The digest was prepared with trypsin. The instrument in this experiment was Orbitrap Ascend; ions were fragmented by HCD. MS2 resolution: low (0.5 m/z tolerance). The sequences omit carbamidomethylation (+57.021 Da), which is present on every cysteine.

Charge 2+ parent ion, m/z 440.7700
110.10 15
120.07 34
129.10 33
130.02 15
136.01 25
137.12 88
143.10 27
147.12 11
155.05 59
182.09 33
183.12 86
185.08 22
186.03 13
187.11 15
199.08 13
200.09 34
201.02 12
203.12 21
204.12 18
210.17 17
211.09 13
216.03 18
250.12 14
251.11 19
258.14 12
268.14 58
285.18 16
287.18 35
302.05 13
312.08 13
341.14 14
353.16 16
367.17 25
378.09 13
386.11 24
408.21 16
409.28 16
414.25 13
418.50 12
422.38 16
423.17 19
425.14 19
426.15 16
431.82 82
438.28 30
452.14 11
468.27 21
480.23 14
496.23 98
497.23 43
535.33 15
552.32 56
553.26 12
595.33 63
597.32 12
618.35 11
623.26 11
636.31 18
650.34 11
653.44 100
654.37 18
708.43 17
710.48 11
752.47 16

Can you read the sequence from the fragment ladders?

Charge 2+ and m/z 440.7700 put the neutral mass of the precursor at 879.525 Da.

y series read C-terminus first; origin at water plus a proton (19.018):
y(n) 155.05: +136.03 = an open gap
y(n) 268.14: +113.09 = L/I
y(n) 367.17: +99.03 = V
y(n) 438.28: +71.11 = A
y(n) 552.32: +114.04 = N
y(n) 653.44: +101.12 = T
y(n) 752.47: +99.03 = V
How far from the last y ion to MH+? 128.06 = K/Q

From these steps alone: (K/Q)VTNAVL<gap 136.03>. Each L may be isoleucine.

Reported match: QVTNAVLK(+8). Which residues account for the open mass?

Gap 136.03 -> K(+8) (136.109)
Total: 879.527 Da calculated, 879.525 Da from the precursor.

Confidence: 99%
Interpreted peaks:
137.12 → y1-H2O
155.05 → y1
200.09 → a2
210.17 → b2-H2O
250.12 → y2-H2O
251.11 → y2-NH3
268.14 → y2
312.08 → b3-NH3
367.17 → y3
425.14 → b4-H2O
431.82 → p-H2O²⁺
438.28 → y4
496.23 → b5-H2O
497.23 → b5-H2O M+1
535.33 → y5-NH3
552.32 → y5
553.26 → y5 M+1
636.31 → y6-NH3
653.44 → y6
654.37 → y6 M+1
708.43 → b7-H2O
752.47 → y7